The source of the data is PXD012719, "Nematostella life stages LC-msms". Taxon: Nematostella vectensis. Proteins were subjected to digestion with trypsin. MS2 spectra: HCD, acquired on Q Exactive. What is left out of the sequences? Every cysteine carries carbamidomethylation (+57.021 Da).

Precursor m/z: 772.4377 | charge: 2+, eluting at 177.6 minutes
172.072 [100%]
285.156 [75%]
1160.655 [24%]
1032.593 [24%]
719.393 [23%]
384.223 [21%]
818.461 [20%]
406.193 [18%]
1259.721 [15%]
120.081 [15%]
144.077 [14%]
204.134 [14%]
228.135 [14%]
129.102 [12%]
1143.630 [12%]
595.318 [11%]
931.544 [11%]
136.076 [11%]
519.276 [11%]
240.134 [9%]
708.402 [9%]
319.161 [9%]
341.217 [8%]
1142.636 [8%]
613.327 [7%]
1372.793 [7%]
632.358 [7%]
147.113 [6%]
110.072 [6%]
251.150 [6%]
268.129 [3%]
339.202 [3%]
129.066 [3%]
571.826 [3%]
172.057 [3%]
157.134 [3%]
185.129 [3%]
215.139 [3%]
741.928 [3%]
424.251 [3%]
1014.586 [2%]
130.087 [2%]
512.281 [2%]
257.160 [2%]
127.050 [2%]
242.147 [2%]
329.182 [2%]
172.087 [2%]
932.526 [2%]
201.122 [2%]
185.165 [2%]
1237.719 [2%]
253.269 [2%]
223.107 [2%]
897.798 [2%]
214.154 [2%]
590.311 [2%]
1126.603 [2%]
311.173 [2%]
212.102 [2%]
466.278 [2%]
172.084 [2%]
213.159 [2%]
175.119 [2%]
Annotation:
  147.113 y1
  204.134 y2
  319.161 y3
  406.193 y4
  519.276 y5
  632.358 y6
  719.393 y7
  818.461 y8
  931.544 y9
  466.278 y9^2
  1032.593 y10
  1160.655 y11
  1259.721 y12
  1372.793 y13
  172.072 b1
  285.156 b2
  384.223 b3
  512.281 b4
  613.327 b5
  129.102 y1-H2O
  130.087 y1-NH3
  1014.586 y10-H2O
  1142.636 y11-H2O
  1143.630 y11-NH3
  571.826 y11-H2O^2
  268.129 b2-NH3
  595.318 b5-H2O
  708.402 b6-H2O
  144.077 a1
  257.160 a2
  185.165 int. IV-CO
  201.122 int. SL
  213.159 int. IV
  215.139 int. TL
  228.135 int. VQ
  311.173 int. VQT-H2O
  329.182 int. VQT
  341.217 int. IVQ
Best hit: (carb)-QIVQTLVSLLSDGK
Probability: 0.90
Calculated mass: 1542.8617 Da
Precursor error: -0.6 ppm
Explained intensity: 84%
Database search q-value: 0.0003
Protein: Prosaposin (NEMVEDRAFT_v1g248018, A7SXX5)
Residues: 181-194
Organism: Nematostella vectensis
Stretches of unproven order: none